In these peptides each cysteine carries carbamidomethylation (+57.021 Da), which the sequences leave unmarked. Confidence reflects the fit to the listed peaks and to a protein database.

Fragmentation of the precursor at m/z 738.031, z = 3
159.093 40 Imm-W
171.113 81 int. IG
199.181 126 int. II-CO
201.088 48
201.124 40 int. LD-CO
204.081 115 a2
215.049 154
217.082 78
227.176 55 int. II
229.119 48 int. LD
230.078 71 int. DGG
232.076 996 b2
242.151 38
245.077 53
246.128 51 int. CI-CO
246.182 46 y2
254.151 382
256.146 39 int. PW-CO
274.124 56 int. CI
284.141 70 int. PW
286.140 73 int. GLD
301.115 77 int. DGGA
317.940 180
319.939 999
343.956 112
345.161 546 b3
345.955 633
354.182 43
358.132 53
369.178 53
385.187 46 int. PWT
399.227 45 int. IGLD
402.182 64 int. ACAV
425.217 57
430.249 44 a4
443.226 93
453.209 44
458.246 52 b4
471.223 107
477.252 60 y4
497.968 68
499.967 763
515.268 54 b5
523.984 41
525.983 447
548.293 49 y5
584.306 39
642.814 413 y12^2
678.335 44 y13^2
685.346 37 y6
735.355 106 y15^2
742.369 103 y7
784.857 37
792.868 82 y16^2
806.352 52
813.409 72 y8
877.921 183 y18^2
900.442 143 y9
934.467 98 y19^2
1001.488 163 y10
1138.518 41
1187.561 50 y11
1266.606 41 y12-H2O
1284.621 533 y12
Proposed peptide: ACIIGLDGGAPWTSAGHACAVK (prob. 99%)
Chemical formula: C95H150N28O29S2
Calculated mass: 2211.0565 Da
Bonds covered: 17 of 21
Taxon: Nematostella vectensis

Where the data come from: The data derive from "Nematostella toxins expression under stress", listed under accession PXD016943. The material is from Nematostella vectensis. Experimental condition: material: whole polyps (3 females pooled); strain: North Carolina population; treatment: control (20 °C, normal conditions). Proteins were digested with trypsin. Run on Q Exactive, fragmented with HCD.